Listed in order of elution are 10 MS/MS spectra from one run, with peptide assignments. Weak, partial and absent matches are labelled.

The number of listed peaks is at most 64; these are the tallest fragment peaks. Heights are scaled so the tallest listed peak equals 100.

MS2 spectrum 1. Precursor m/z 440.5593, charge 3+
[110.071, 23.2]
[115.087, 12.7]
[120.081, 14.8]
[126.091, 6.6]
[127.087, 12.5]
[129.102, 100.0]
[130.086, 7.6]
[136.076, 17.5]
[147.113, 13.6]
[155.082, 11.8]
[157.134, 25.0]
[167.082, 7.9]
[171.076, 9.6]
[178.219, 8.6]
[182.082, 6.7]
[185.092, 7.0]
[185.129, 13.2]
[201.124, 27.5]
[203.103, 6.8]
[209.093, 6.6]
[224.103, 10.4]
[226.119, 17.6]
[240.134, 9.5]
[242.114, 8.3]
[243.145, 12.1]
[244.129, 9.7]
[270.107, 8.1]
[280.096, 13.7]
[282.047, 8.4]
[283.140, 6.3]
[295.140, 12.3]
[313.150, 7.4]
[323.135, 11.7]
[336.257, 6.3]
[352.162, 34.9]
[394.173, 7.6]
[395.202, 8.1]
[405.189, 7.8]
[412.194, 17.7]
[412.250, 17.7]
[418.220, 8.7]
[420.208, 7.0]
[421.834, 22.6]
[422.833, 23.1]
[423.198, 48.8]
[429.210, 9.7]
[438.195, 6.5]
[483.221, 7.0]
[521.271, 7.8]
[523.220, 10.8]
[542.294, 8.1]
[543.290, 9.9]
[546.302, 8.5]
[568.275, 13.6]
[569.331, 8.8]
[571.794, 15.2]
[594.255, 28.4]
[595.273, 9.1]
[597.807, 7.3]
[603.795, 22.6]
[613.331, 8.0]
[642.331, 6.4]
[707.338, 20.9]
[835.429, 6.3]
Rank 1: IAADNKLADKNM(ox), confident
Precursor error: +0.7 ppm
Backbone bonds with an ion: 7 of 11
Interpreted peaks: a(2) (157.134), b(2) (185.129), y(2) (280.096), y(7)++ (418.220), internal-ADNK (429.210), y(4) (523.220), y(10)++ (568.275), y(11)-CH4SO++ (571.794), y(5) (594.255), y(11)-NH3++ (595.273), y(11)++ (603.795), b(6) (613.331), y(6) (707.338), y(7) (835.429)

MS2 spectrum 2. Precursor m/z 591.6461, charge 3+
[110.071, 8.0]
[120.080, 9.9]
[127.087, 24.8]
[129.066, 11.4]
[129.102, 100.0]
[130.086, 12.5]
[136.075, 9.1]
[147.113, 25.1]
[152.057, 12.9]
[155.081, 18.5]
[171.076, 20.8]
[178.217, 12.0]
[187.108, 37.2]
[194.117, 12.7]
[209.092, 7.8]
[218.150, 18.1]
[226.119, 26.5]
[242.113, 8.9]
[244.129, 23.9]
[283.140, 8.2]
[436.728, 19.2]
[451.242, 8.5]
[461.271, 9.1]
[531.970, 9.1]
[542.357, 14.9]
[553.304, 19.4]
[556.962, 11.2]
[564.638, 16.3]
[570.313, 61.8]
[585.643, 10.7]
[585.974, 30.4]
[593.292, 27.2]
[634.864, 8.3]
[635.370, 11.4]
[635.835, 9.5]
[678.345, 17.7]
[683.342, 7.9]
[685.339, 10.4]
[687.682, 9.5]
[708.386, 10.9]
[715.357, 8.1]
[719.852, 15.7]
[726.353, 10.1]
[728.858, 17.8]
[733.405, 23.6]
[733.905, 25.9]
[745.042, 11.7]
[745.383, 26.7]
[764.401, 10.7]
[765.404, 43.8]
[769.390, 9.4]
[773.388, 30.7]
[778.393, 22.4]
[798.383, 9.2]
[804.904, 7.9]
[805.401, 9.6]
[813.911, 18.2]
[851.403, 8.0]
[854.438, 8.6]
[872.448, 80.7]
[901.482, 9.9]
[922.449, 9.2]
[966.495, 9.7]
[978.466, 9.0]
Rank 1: FPMSNHTRERVTVAK, fairly confident
Precursor error: +0.7 ppm
Backbone bonds with an ion: 3 of 14
Interpreted peaks: Imm-H (110.071), Imm-F (120.080), y(1)-H2O (129.102), y(1)-NH3 (130.086), y(1) (147.113), y(2) (218.150), p-H2O+++ (585.643), p-NH3+++ (585.974), b(12)-H2O++ (719.852), b(12)++ (728.858), b(13)-H2O++ (769.390), b(13)++ (778.393), b(14)-H2O++ (804.904), b(14)-NH3++ (805.401), b(14)++ (813.911)

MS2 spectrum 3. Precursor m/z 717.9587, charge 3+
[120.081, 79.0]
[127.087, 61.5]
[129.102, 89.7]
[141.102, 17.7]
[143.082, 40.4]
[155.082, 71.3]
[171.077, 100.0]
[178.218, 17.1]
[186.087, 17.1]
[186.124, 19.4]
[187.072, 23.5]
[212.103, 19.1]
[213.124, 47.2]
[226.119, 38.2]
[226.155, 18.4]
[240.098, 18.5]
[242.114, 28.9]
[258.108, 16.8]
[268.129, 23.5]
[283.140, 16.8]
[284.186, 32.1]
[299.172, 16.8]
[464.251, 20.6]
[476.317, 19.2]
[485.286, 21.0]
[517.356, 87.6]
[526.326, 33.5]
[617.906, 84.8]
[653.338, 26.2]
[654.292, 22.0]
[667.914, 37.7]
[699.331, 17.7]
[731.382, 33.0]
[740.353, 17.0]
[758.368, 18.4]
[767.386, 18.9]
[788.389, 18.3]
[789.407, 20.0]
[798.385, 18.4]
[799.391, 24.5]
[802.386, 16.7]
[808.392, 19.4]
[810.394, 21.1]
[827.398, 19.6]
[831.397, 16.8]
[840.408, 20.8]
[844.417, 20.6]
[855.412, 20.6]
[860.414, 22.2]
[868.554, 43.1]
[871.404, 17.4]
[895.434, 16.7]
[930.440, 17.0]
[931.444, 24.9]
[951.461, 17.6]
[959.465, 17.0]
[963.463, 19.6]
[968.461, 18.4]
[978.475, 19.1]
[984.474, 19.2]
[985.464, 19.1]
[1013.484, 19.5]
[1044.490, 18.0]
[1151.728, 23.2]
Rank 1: not identified

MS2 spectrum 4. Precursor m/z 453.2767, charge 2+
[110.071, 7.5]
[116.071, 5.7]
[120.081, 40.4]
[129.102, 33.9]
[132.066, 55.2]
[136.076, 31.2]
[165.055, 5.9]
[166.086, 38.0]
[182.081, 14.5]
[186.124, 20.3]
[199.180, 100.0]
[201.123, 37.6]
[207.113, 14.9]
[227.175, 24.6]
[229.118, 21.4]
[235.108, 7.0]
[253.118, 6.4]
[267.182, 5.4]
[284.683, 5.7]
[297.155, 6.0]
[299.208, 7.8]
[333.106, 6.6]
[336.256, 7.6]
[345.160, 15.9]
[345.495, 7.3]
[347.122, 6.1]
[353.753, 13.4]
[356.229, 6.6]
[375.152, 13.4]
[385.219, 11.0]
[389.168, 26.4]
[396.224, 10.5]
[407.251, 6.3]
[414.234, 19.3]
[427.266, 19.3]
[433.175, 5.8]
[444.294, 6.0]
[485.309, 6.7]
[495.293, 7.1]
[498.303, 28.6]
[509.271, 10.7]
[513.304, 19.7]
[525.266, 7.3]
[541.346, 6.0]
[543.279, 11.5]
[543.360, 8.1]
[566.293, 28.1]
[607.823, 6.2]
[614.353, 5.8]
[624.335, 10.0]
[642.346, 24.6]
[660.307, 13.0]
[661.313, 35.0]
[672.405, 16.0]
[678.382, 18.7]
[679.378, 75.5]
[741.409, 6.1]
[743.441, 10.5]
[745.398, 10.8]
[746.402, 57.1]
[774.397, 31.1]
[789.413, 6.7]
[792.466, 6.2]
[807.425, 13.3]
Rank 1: LIIGKGAAY, fairly confident
Precursor error: +0.7 ppm
Backbone bonds with an ion: 6 of 8
Interpreted peaks: Imm-Y (136.076), y(1) (182.081), a(2) (199.180), b(2) (227.175), y(2)-H2O (235.108), y(2) (253.118), internal-IGK (299.208), internal-IGKG (356.229), y(5) (509.271), y(6) (566.293), y(7) (679.378), y(8) (792.466)

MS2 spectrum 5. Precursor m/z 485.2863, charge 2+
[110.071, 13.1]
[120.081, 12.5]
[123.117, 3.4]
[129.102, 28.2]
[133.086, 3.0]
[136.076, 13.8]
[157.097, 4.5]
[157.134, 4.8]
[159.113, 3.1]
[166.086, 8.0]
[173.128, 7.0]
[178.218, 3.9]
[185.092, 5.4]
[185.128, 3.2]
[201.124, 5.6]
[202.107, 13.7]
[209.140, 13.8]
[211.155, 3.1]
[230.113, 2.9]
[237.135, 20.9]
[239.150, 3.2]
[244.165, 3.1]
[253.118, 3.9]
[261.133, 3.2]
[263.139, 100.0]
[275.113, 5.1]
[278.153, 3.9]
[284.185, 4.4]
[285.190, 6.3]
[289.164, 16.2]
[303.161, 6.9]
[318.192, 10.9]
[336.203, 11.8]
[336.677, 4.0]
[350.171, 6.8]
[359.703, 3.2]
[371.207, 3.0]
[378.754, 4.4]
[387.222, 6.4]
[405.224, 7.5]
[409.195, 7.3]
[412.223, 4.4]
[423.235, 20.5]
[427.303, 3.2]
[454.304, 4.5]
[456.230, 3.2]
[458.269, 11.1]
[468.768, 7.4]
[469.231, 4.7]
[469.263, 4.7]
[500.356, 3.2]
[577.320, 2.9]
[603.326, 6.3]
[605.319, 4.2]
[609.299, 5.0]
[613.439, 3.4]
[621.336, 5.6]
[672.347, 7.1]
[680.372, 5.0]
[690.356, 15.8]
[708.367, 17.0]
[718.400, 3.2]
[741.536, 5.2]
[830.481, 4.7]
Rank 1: no peptide assigned

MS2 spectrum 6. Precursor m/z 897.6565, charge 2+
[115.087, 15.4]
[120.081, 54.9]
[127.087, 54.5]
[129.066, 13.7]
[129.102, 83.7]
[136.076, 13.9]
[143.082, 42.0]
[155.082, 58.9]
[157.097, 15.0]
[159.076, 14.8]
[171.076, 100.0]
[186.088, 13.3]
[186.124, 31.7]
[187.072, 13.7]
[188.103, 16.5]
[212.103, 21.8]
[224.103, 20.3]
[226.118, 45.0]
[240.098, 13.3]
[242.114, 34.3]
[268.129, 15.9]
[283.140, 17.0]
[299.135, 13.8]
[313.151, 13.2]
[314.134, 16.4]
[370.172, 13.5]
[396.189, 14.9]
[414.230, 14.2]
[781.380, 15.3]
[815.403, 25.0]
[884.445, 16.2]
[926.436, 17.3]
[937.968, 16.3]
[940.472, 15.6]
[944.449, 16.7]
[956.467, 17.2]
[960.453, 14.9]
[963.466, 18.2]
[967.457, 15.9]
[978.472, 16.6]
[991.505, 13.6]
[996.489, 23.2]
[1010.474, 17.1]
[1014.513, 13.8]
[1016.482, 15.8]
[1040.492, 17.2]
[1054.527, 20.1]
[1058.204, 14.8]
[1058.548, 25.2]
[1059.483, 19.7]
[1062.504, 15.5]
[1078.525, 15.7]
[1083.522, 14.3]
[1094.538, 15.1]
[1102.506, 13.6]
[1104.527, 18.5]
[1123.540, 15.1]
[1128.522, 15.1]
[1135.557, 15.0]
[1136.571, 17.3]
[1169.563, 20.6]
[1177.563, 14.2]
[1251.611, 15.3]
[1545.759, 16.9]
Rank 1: no reliable match

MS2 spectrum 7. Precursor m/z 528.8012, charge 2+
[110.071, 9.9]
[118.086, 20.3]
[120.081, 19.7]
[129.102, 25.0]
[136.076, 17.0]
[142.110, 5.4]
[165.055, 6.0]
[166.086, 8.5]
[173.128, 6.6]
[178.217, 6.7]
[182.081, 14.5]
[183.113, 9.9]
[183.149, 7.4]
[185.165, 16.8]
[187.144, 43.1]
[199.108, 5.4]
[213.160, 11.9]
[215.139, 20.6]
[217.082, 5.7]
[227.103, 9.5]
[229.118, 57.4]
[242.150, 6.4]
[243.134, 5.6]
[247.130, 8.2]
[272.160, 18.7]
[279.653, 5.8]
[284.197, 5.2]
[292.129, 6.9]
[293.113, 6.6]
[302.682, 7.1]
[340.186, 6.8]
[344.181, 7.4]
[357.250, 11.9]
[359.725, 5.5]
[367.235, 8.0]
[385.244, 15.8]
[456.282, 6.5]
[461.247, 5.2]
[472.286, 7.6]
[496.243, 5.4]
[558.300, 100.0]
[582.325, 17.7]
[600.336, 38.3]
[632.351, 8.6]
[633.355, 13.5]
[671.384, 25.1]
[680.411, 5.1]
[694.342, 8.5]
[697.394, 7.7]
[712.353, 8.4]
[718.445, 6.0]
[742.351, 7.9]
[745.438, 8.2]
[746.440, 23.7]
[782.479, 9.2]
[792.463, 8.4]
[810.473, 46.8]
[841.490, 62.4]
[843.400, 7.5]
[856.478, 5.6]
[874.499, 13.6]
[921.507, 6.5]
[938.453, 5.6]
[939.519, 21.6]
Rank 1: KVLDGSPIEV, fairly confident
Precursor error: +1.5 ppm
Backbone bonds with an ion: 5 of 9
Interpreted peaks: y(1) (118.086), y(2)-H2O (229.118), y(2) (247.130), internal-PIE (340.186), b(4) (456.282), b(6)-H2O (582.325), b(6) (600.336), b(7) (697.394), a(8) (782.479), b(8)-H2O (792.463), b(8) (810.473), b(9)-H2O (921.507), b(9) (939.519)

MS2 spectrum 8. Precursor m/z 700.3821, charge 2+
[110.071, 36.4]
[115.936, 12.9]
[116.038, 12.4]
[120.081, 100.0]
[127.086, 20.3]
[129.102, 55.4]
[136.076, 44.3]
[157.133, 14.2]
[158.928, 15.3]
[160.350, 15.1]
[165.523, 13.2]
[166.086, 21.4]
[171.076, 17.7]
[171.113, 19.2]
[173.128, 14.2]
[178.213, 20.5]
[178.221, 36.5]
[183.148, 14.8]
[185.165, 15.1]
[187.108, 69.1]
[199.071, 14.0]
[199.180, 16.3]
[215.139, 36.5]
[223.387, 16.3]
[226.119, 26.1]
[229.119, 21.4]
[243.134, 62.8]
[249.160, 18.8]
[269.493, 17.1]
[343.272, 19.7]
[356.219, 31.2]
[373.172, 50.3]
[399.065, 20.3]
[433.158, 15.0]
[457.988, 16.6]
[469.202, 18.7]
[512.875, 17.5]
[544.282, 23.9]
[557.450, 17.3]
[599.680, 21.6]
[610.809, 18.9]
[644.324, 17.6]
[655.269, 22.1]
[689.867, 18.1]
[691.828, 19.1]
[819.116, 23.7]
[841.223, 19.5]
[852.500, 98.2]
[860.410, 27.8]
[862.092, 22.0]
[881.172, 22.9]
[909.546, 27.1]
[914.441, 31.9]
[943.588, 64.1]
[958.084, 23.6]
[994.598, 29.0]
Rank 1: not identified

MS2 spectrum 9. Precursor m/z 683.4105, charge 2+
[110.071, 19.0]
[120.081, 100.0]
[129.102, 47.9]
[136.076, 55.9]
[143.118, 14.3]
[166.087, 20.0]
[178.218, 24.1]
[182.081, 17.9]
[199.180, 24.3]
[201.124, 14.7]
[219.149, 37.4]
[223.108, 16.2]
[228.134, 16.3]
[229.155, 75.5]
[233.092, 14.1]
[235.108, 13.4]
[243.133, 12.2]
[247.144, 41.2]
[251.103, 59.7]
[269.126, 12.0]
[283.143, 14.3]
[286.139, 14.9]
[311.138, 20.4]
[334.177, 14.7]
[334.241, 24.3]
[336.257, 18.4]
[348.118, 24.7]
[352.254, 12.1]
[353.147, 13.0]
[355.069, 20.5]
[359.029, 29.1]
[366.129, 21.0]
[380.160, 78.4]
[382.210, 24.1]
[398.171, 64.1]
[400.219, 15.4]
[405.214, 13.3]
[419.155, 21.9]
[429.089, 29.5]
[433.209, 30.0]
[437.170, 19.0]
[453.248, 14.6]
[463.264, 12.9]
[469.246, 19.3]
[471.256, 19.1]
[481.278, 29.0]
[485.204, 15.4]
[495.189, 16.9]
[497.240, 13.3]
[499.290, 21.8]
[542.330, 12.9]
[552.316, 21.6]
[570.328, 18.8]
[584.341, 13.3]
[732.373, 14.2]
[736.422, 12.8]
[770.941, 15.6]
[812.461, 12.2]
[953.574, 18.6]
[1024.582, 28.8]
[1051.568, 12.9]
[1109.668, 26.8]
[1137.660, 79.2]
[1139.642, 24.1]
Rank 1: no reliable match

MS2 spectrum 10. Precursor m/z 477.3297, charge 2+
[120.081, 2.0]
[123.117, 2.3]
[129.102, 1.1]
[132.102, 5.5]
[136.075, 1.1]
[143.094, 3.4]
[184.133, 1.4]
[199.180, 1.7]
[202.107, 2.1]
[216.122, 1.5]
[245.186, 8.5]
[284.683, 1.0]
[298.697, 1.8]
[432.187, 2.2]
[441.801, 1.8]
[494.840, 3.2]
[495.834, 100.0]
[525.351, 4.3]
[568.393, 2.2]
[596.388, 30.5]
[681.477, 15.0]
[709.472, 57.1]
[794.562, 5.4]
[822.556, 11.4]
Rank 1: unknown

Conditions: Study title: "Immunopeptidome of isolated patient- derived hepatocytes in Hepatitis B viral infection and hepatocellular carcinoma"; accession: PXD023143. Species of origin: Homo sapiens. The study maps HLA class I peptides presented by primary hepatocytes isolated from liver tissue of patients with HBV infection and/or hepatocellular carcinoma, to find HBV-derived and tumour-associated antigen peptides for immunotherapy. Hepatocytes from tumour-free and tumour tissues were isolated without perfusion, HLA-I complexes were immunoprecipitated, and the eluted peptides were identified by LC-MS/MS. Sample details: extract: HLA-I bound peptides (immunoprecipitation). No protease digestion was performed before the peptides were measured. Fragmentation by HCD; spectra measured on Orbitrap Fusion Lumos.